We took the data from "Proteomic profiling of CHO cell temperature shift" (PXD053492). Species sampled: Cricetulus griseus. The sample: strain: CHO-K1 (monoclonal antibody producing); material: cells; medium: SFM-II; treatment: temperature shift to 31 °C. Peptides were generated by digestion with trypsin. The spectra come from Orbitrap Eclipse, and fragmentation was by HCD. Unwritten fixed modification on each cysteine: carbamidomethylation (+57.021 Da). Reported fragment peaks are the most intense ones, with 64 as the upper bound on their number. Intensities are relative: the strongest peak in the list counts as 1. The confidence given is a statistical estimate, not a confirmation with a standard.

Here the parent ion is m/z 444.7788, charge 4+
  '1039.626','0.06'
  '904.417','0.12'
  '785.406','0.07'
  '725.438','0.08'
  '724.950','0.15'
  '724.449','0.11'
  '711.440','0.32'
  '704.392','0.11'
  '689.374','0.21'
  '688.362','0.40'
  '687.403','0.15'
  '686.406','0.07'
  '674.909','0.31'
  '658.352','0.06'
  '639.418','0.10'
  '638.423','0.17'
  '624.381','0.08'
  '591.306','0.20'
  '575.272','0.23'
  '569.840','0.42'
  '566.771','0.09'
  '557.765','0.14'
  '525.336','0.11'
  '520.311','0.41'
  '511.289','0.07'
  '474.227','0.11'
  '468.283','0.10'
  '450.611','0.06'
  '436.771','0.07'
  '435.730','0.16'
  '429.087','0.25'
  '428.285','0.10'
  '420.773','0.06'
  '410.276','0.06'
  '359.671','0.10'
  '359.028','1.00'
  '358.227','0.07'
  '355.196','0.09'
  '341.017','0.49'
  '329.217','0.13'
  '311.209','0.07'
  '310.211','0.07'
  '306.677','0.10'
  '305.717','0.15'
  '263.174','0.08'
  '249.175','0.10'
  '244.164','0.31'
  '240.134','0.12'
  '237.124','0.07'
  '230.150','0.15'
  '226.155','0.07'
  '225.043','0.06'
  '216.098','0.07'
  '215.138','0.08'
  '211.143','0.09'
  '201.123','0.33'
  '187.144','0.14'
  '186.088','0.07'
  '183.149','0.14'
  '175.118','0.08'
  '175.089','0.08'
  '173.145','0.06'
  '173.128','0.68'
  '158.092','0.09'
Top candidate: VTKVPLVAEKPLKEPK
Estimated confidence: near certain, 99%
Mods: none
Chemical formula: C83H146N20O22
Calculated monoisotopic mass: 1775.0921 Da
Error: -3.4 ppm
Organism: Cricetulus griseus
Observed mass: 1775.086 Da
Assignments: 173.128 [a2]; 201.123 [b2]; 226.155 [y2-H2O]; 244.164 [y2]; 263.174 [b5^2]; 310.211 [internal-VPL]; 311.209 [b3-H2O]; 329.217 [b3]; 355.196 [y3-H2O]; 410.276 [b4-H2O]; 428.285 [b4]; 468.283 [internal-EKPL]; 520.311 [y9^2]; 525.336 [b5]; 569.840 [y10^2]; 638.423 [b6]; 674.909 [y12^2]; 711.440 [y6]; 724.449 [y13^2]; 724.950 [y13^2 isotope]; 1039.626 [y9]